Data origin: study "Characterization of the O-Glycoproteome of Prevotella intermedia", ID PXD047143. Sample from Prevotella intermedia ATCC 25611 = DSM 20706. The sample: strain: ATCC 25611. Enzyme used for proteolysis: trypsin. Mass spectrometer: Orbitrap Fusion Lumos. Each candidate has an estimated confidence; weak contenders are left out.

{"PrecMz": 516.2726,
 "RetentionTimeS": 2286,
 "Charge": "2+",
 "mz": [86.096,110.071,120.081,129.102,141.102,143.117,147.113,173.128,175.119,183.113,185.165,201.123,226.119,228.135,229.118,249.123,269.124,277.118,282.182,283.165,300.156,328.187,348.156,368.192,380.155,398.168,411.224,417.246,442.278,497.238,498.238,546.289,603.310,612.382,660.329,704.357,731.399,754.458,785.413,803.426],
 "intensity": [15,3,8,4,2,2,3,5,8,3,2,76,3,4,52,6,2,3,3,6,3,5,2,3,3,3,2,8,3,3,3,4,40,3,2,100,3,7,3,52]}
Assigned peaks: 175.119 (y1+); 417.246 (y3+); 546.289 (y4+); 603.310 (y5+); 704.357 (y6+); 803.426 (y7+); 229.118 (b2+); 328.187 (b3+); 785.413 (y7-H2O+); 411.224 (b4-H2O+); 201.123 (a2+); 300.156 (internal GEL); 86.096 (imm. L/I)
ID: N[Deamidated]LVTGELER [almost certain, 98%]
Formula: C43H74N12O17; Calculated mass: 1030.5295 Da; Bond coverage: 6 of 8; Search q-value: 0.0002; From protein: succinate dehydrogenase (sdhA, A0A0S3UKA6); Position in protein: 210-218; Neutral mass: 1030.531 Da; Residues the ladder does not order: N1-L2, L7-E8